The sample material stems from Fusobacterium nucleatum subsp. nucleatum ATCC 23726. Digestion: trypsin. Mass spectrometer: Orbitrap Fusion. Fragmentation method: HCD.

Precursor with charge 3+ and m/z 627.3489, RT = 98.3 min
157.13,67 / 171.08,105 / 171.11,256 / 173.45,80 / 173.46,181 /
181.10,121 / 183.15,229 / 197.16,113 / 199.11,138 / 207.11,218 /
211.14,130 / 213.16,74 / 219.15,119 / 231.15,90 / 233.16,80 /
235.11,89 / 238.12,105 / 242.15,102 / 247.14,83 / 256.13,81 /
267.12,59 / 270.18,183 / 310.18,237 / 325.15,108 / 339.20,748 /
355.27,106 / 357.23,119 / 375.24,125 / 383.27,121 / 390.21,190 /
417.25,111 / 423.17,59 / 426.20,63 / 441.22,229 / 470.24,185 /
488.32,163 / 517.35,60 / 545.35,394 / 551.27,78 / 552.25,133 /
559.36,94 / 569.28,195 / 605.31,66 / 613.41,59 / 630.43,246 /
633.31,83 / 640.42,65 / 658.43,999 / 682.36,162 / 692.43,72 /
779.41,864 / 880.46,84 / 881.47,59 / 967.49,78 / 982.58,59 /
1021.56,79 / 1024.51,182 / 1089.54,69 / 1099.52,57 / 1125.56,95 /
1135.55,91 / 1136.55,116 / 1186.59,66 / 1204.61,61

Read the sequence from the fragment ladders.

The neutral mass is 1879.025 Da for the 3+ precursor at m/z 627.3489.

y series, read from the C-terminus, beginning at water plus a proton (19.018):
y2 310.18: +291.16 = maybe K + Y; order not shown
y3 441.22: +131.04 = M
y4 569.28: +128.06 = Q
y5 682.36: +113.08 = L/I
y6 779.41: +97.05 = P
y7 880.46: +101.05 = T
y8 967.49: +87.03 = S
y9 1024.51: +57.02 = G
y10 1125.56: +101.05 = T
From the last y ion to the whole peptide (MH+): 754.47 = a gap (residues unknown)

From the N-terminus, the b series, with one proton (1.007) as its origin:
b ion 375.24: +374.23 = a gap (residues unknown)
b ion 488.32: +113.08 = L/I
b ion 545.35: +57.03 = G
b ion 658.43: +113.08 = L/I

The complement of y 1125.56 lies 97.05 from b 658.43: P

These steps get as far as {374.23}LGLPTGSTPLQM{291.16}, leaving the gaps open. Leu and Ile weigh the same, so both are written L.

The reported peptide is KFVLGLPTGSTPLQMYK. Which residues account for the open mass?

374.23: KFV, 374.232 by calculation
291.16: YK, 291.158 by calculation
The whole peptide comes to 1879.028 Da, against 1879.025 measured.

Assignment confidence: almost certain
Annotated peaks: 310.18 [y2 +YK], 441.22 [y3 +M], 569.28 [y4 +Q], 682.36 [y5 +L], 779.41 [y6 +P], 390.21 [y6^2+], 880.46 [y7 +T], 967.49 [y8 +S], 1024.51 [y9 +G], 1125.56 [y10 +T], 375.24 [b3 +KFV], 488.32 [b4 +L], 545.35 [b5 +G], 658.43 [b6 +L], 551.27 [y4-H2O], 552.25 [y4-NH3], 1204.61 [y11-H2O], 357.23 [b3-H2O], 640.42 [b6-H2O], 982.58 [b10-H2O], 517.35 [a5], 630.43 [a6], 171.11 [int LG], 181.10 [int PT-H2O], 183.15 [int LP-CO], 199.11 [int PT], 211.14 [int LP], 213.16 [int VL], 219.15 [int FV-CO], 238.12 [int PTG-H2O], 242.15 [int LQ], 247.14 [int FV], 256.13 [int PTG], 270.18 [int VLG], 339.20 [int PLQ], 383.27 [int VLGL], 417.25 [int FVLG], 423.17 [int QMY], 470.24 [int PLQM], 633.31 [int PLQMY]